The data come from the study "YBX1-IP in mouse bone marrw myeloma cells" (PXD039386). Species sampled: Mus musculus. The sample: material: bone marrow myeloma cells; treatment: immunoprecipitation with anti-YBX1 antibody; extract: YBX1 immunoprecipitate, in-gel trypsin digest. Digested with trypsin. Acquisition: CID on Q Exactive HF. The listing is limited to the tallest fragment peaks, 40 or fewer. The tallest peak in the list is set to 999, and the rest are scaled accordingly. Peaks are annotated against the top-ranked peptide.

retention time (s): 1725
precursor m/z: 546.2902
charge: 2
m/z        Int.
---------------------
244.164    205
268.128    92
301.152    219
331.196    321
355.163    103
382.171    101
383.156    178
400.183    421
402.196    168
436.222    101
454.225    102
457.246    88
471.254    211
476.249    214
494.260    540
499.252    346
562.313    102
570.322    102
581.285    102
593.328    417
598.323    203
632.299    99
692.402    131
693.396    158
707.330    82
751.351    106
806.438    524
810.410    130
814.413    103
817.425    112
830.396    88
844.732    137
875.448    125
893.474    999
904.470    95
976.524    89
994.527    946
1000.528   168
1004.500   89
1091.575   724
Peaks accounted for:
y2: 244.164
b3-H2O: 268.128
int. SNV: 301.152
y3: 331.196
b4-H2O: 382.171
b4-NH3: 383.156
b4: 400.183
int. TSNV: 402.196
a5: 471.254
y4-H2O: 476.249
y4: 494.260
b5: 499.252
a6: 570.322
b6-NH3: 581.285
y5: 593.328
b6: 598.323
y6: 692.402
y7: 806.438
b8-H2O: 830.396
y8-H2O: 875.448
y8: 893.474
y9-H2O: 976.524
y9: 994.527
precursor: 1091.575
Peptide: PTSNVVYSPK
Match confidence: 0.99
Mods: none | Molecular formula: C49H78N12O16 | Error: -0.0 ppm | Protein: Keratin-associated protein 15-1 (Krtap15-1, Q9QZU5) | Organism: Mus musculus | Observed mass: 1090.566 Da | Cleavage: one end was not made by the enzyme | Order not shown by the fragments: P9-K10